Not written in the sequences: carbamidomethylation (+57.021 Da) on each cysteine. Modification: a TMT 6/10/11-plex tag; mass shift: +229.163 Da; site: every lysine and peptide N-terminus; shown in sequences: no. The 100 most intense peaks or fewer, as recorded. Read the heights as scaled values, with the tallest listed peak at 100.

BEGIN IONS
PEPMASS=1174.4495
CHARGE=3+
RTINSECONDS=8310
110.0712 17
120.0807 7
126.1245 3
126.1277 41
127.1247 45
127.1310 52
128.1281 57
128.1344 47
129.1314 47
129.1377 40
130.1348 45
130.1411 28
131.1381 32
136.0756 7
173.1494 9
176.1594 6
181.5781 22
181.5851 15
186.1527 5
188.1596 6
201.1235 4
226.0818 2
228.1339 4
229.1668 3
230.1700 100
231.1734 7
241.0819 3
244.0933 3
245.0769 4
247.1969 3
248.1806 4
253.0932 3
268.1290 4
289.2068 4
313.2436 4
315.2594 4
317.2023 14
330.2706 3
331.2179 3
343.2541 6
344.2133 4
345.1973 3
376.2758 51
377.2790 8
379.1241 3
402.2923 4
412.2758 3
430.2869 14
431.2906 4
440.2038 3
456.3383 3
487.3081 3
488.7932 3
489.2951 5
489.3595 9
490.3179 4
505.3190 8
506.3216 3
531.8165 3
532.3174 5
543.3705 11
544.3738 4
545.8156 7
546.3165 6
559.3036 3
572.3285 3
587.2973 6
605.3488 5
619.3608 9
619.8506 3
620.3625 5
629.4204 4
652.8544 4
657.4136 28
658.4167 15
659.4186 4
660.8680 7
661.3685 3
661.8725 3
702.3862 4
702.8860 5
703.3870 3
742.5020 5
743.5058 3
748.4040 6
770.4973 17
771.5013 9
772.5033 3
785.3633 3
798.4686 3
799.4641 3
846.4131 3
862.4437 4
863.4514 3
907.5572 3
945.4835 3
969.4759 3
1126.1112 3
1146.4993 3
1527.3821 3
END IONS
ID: SLINIHS[Phospho]NFT[Phospho]T[Phospho]EES[Phospho]CDDM[Oxidation]NENEK
How sure: 0.99
Modified residues: phosphorylation on S7, phosphorylation on T10, phosphorylation on T11, phosphorylation on S14 and oxidation on M18
Formula: C126[13C]8H215N33[15N]2O63P4S2
Calculated monoisotopic mass: 3520.3297 Da
Error: -0.9 ppm
Explained intensity: 78%
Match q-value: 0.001
Protein match: Protein transport protein SEC7, putative (PF3D7_1442900, Q8IL42)
Species: Plasmodium falciparum
Measured neutral mass: 3520.327 Da
Order not fixed by the main ion series: S7-M18
Peaks accounted for:
H immonium: 110.0712
F immonium: 120.0807
tag reporter: 126.1245
tag reporter: 126.1277
tag reporter: 127.1247
tag reporter: 127.1310
tag reporter: 128.1281
tag reporter: 128.1344
tag reporter: 129.1314
tag reporter: 129.1377
tag reporter: 130.1348
tag reporter: 130.1411
tag reporter: 131.1381
intact tag: 230.1700
intact tag+i: 231.1734
a1: 289.2068
b1: 317.2023
y1: 376.2758
y1+i: 377.2790
a2: 402.2923
b2-18: 412.2758
b2: 430.2869
b2+i: 431.2906
y2-18: 487.3081
b7-98^2: 488.7932
y2: 505.3190
y2+i: 506.3216
b3: 543.3705
b3+i: 544.3738
b8-98^2: 545.8156
b8-98^2+i: 546.3165
y3: 619.3608
y3+i: 620.3625
a4: 629.4204
b4: 657.4136
b4+i: 658.4167
b4+2i: 659.4186
a5: 742.5020
a5+i: 743.5058
y4: 748.4040
b5: 770.4973
b5+i: 771.5013
b5+2i: 772.5033
y5: 862.4437
y5+i: 863.4514
b6: 907.5572
y6-64: 945.4835

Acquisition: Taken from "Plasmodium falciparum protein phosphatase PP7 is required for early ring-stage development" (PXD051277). The sample derives from Plasmodium falciparum 3D7. Sample details: strain: 3D7 DiCre PP7-HA:loxP; material: schizonts (saponin-lysed parasite pellet); medium: RPMI 1640 with Albumax II in human erythrocytes; extract: SMOAC phosphopeptide enrichment, basic reversed-phase fractionation; tmt channels: vehicle (DMSO) vs rapamycin-induced PP7 disruption, 5 each; fraction: fraction 4. Proteins were subjected to digestion with trypsin. Fragmentation by HCD; spectra measured on Orbitrap Eclipse.